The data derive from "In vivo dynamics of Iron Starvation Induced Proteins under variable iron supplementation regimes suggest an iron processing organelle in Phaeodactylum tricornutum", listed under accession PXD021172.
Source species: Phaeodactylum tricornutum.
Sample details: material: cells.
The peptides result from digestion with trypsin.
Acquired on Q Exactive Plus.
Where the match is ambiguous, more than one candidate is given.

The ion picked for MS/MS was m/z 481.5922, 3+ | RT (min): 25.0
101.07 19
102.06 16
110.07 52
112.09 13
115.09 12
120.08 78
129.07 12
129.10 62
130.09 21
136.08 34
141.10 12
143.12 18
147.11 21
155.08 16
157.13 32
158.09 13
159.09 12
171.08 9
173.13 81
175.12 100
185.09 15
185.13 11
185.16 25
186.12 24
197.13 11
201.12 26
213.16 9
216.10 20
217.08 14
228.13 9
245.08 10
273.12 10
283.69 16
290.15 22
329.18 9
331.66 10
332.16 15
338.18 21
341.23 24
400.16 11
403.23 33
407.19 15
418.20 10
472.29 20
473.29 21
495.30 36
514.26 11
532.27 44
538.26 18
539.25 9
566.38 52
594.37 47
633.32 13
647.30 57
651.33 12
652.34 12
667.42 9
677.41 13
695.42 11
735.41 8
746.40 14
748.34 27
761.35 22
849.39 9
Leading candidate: ALRPGVTTDEIDR (99%)
Modified residues: none | Chemical formula: C60H103N19O22 | Mass error: +1.6 ppm | Intensity explained: 40% | Source protein: Peptidase M24 domain-containing protein (PTTT1_LOCUS12734, A0A8J9SS57) | Organism: Phaeodactylum tricornutum | Observed mass: 1441.755 Da | Order taken from the database: A1-L2, P4-G5
Labelled peaks:
| m/z | ion |
|---|---|
| 175.12 | y(1) |
| 647.30 | y(5) |
| 566.38 | a(6) |
| 594.37 | b(6) |
| 532.27 | y(4) |
| 495.30 | b(5) |
| 403.23 | y(3) |
| 157.13 | a(2) |
| 748.34 | y(6) |
| 341.23 | b(3) |
| 290.15 | y(2) |
| 102.06 | immonium E |
| 112.09 | immonium R-NH3 |
| 677.41 | b(7)-H2O |
| 158.09 | y(1)-NH3 |
| 185.13 | b(2) |
| 514.26 | y(4)-H2O |
| 695.42 | b(7) |
| 273.12 | y(2)-NH3 |
| 667.42 | a(7) |
| 849.39 | y(7) |